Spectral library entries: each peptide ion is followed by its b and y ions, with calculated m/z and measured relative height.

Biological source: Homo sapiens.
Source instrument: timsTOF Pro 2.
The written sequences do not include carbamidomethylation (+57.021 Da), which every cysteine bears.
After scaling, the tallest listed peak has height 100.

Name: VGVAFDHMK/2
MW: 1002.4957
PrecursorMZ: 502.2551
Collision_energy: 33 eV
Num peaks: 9
256.166 100 b3
278.153 46 y2
415.212 38 y3
530.239 51 y4
589.298 29 b6
677.308 72 y5
748.345 77 y6
857.397 32 b8
904.435 39 y8

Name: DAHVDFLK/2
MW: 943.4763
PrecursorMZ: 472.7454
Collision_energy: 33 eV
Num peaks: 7
324.130 100 b3
423.199 74 b4
522.292 32 y4
538.226 42 b5
621.361 60 y5
685.294 85 b6
798.378 43 b7

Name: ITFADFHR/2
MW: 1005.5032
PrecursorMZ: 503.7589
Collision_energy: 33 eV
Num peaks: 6
312.178 68 y2
459.246 23 y3
574.273 84 y4
645.310 62 y5
792.379 100 y6
893.426 11 y7

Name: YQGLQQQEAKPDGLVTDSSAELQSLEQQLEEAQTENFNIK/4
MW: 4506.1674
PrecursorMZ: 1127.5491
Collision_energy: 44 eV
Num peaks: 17
374.240 56 y3
462.235 49 b4
532.772 20 y9(2+)
635.351 46 y5
778.889 65 b14(2+)
828.423 83 b15(2+)
846.415 70 y14(2+)
865.441 59 y7
878.947 34 b16(2+)
967.479 37 y16(2+)
1010.995 40 y17(2+)
1064.537 26 y9
1123.532 58 b21(2+)
1174.585 41 b10
1244.104 35 b23(2+)
1287.620 100 b24(2+)
1322.622 16 y11

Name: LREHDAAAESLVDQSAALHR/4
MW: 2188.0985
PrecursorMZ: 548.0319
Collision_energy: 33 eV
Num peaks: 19
312.178 36 y2
361.683 81 b6(2+)
425.262 35 y3
432.720 64 b8(2+)
496.299 100 y4
536.294 28 b4
540.757 49 b10(2+)
567.336 74 y5
651.321 25 b5
654.368 47 y6
704.347 20 b13(2+)
722.358 20 b6
782.427 29 y7
793.395 35 b7
864.432 28 b8
897.454 14 y8
993.475 19 b9
996.522 7 y9
1193.591 38 b11